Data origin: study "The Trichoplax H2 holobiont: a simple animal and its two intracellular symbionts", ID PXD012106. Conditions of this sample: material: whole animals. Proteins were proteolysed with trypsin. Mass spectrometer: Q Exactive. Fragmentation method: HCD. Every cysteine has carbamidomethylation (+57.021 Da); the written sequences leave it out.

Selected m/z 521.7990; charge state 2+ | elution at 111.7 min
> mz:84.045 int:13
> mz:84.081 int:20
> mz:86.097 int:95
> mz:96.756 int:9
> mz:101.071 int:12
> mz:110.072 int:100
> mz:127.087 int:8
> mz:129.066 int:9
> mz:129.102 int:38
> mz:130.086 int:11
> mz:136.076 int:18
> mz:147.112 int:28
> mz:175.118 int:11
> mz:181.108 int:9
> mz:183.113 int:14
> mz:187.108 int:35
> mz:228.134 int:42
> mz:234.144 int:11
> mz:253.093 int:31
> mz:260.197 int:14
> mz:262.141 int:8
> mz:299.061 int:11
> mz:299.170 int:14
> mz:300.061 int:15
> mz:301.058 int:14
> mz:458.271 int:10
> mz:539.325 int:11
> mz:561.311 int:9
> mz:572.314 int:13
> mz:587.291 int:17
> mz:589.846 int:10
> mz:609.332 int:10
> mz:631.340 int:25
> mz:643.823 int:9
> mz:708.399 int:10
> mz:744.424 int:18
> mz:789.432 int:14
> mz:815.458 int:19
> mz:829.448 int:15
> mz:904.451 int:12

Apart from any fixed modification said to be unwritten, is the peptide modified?
No reportable modification.

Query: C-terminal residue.
Residue: lysine (K).

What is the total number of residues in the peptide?
It contains 11 residues.

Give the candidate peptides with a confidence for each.
- GAVALAQAVDK [0.99]

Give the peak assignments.
84.05 imm(Q-NH3)
84.08 imm(K-NH3)
86.10 imm(L/I)
101.07 a2
129.07 b2
129.10 y1-H2O
130.09 y1-NH3
147.11 y1
228.13 b3
262.14 y2
299.17 b4
631.34 y6
744.42 y7
815.46 y8

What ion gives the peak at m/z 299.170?
At m/z 299.170: b4, corresponding to the first 4 residues (GAVA), charge 1+.

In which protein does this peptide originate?
C-1-tetrahydrofolate synthase, cytoplasmic (TRIADDRAFT_49681, B3RLI4, Trichoplax adhaerens), residues 752 to 762.

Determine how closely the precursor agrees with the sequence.
The computed m/z is 521.7982; the error is therefore +1.5 ppm.